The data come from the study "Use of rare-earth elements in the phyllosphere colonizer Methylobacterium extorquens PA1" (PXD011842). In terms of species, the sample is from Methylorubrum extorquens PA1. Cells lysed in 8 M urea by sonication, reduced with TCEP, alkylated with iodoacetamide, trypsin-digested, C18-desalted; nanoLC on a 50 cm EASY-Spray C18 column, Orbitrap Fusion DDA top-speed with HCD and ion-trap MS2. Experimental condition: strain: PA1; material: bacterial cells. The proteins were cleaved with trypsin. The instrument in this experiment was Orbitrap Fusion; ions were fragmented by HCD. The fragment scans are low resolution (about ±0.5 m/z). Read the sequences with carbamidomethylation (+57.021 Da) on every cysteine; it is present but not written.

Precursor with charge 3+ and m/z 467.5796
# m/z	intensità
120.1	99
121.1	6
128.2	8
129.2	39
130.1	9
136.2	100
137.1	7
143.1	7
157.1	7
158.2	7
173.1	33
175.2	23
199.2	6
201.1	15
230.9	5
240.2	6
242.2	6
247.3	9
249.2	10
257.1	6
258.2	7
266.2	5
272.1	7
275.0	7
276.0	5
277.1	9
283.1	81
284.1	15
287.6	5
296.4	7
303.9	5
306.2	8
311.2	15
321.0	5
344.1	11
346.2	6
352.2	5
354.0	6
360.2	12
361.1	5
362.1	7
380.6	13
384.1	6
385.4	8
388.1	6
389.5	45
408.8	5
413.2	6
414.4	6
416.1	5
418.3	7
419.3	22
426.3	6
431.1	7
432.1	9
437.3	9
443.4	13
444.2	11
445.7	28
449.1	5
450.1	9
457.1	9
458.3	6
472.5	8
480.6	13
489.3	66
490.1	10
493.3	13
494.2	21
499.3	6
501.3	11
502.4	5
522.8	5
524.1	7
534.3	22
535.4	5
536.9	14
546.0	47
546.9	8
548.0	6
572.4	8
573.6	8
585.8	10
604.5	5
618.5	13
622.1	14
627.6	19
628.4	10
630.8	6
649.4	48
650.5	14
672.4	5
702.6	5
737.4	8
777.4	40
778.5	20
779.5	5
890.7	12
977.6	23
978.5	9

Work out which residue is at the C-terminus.
Arginine, written R.

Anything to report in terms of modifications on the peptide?
No, none to report.

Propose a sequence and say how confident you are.
FYLSLKDDLMR (near certain)

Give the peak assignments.
175.2  y(1) +R
306.2  y(2) +M
419.3  y(3) +L
534.3  y(4) +D
649.4  y(5) +D
777.4  y(6) +K
389.5  y(6)^2
890.7  y(7) +L
445.7  y(7)^2
977.6  y(8) +S
489.3  y(8)^2
546.0  y(9)^2 +L
627.6  y(10)^2 +Y
311.2  b(2) +FY
157.1  y(1)-H2O
618.5  y(10)-H2O^2
493.3  b(4)-H2O
283.1  a(2)
120.1  immonium F
136.2  immonium Y
535.4  y(4) iso1
650.5  y(5) iso1
778.5  y(6) iso1
978.5  y(8) iso1